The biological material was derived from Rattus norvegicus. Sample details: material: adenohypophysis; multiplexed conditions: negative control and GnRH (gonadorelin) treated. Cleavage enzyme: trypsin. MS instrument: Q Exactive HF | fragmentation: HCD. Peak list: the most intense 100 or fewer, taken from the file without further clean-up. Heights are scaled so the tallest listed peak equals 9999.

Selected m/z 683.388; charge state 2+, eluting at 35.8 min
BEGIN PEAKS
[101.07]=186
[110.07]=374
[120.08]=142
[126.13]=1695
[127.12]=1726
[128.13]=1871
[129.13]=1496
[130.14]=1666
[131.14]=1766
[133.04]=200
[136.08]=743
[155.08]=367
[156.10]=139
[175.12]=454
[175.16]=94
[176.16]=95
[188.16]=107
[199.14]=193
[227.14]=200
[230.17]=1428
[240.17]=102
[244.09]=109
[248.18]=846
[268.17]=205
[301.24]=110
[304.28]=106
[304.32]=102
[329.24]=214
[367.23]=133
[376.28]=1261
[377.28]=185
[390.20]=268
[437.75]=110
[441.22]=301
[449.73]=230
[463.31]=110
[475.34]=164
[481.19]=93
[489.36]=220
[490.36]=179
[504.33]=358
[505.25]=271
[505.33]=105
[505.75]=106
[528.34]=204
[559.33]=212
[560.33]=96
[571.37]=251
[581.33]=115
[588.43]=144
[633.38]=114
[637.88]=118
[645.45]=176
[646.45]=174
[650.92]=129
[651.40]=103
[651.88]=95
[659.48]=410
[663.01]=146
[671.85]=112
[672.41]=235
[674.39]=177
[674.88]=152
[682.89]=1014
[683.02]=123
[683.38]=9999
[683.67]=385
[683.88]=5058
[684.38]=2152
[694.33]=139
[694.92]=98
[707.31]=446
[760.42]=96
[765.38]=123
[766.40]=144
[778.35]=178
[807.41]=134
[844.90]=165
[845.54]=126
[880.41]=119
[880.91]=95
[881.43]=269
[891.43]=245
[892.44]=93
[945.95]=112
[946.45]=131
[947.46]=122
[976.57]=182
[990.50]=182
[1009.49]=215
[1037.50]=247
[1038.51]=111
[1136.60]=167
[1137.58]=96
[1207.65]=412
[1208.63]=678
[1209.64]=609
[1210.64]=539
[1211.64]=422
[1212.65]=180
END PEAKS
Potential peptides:
1) [TMT6plex]-C[Carbamidomethyl]MADALVK[TMT6plex] (prob. 0.99)
Molecular formula: C53[13C]8H106N12[15N]2O16S2
Calculated mass: 1364.7562 Da
Bond coverage: 6 of 7
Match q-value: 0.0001
Protein: MICOS complex subunit Mic10 (Micos10, B2RYW8)
Position in protein: 13-20
Measured neutral mass: 1364.761 Da
Order taken from the database: A3-D4
Fragment annotation:
126.13  tag reporter
127.12  tag reporter
128.13  tag reporter
129.13  tag reporter
130.14  tag reporter
131.14  tag reporter
133.04  imm. C(cam)
230.17  cleaved tag
376.28  y1
377.28  y1 isotope
390.20  b1
475.34  y2
588.43  y3
659.48  y4
674.39  prec-H2O++
674.88  prec-NH3++
683.38  prec++
683.88  prec++ isotope
707.31  b4
778.35  b5
845.54  y6
891.43  b6
892.44  b6 isotope
976.57  y7
990.50  b7